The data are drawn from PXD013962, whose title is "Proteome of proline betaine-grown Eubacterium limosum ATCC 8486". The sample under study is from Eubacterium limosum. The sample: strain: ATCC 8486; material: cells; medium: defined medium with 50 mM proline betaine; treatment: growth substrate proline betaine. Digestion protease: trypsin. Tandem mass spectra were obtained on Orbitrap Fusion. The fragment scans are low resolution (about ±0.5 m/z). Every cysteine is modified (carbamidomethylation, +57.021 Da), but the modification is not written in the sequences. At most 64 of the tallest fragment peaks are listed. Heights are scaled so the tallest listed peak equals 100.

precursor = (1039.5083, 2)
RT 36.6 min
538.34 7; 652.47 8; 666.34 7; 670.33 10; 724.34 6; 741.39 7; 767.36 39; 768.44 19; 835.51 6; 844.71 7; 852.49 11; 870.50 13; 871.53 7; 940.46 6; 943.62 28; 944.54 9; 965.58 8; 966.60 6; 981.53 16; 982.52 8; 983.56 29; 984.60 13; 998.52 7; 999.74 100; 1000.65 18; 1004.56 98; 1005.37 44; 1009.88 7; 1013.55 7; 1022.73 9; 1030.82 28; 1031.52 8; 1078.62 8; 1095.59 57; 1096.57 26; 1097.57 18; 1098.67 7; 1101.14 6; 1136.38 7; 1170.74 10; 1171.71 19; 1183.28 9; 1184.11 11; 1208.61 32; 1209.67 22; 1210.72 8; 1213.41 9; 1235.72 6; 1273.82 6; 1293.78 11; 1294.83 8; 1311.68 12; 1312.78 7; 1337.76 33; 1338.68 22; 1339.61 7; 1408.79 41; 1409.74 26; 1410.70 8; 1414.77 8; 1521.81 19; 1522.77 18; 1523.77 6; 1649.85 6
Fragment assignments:
ion	m/z
y4	538.34
b6-18	652.47
y5	666.34
b6	670.33
b7-17	724.34
b7	741.39
y6	767.36
y6 isotope	768.44
b8-18	852.49
b8	870.50
b8 isotope	871.53
y16^2	940.46
b9-18	965.58
y8	981.53
y8 isotope	982.52
b9	983.56
b9 isotope	984.60
p-18^2	1030.82
y9-17	1078.62
y9	1095.59
y9 isotope	1096.57
y10	1208.61
y10 isotope	1209.67
b12-18	1293.78
b12-18 isotope	1294.83
b12	1311.68
b12 isotope	1312.78
y11	1337.76
y11 isotope	1338.68
y12	1408.79
y12 isotope	1409.74
y13	1521.81
y13 isotope	1522.77
y14	1649.85
Leading candidate: TPTEQLAEINTITQEMMK (confidence 99%)
Molecular formula: C87H148N22O32S2; Monoisotopic mass: 2077.0071 Da; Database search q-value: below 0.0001; Protein match: Polyphosphate kinase (ppk, A0ABT5UNV0); Precursor neutral mass: 2077.002 Da